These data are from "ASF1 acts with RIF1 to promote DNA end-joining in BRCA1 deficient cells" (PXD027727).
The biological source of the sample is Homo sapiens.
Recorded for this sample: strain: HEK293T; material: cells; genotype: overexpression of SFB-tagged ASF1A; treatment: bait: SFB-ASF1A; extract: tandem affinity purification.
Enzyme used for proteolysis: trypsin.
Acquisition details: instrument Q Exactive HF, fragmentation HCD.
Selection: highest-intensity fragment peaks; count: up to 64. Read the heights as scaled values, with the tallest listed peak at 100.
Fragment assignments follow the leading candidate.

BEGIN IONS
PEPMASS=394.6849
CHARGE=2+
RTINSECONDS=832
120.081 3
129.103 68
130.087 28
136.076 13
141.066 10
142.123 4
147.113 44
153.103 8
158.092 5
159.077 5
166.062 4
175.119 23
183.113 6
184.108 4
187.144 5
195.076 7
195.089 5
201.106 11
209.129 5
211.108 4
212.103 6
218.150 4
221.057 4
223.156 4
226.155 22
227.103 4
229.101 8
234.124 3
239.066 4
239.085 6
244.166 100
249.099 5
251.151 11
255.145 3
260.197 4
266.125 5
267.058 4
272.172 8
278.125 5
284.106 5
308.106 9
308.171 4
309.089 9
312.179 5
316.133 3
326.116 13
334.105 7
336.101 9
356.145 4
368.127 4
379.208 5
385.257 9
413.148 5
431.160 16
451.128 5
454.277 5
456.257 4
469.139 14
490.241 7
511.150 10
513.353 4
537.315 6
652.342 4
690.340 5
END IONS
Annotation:
mz,ion
147.113,y1
244.166,y2
212.103,b2
129.103,y1-H2O
130.087,y1-NH3
226.155,y2-H2O
195.076,b2-NH3
326.116,b3-NH3
413.148,b4-NH3
184.108,a2
316.133,internal-PMS
334.105,internal-MSD
431.160,internal-PMSD
Peptide candidates:
* NPMSDPK 0.90
PTMs: none | Chemical formula: C32H53N9O12S | Matched intensity: 50% | Backbone bonds with an ion: 3 of 6 | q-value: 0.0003 | Taxon: Homo sapiens | Observed mass: 787.355 Da | Order not shown by the fragments: N1-P2, M3-D5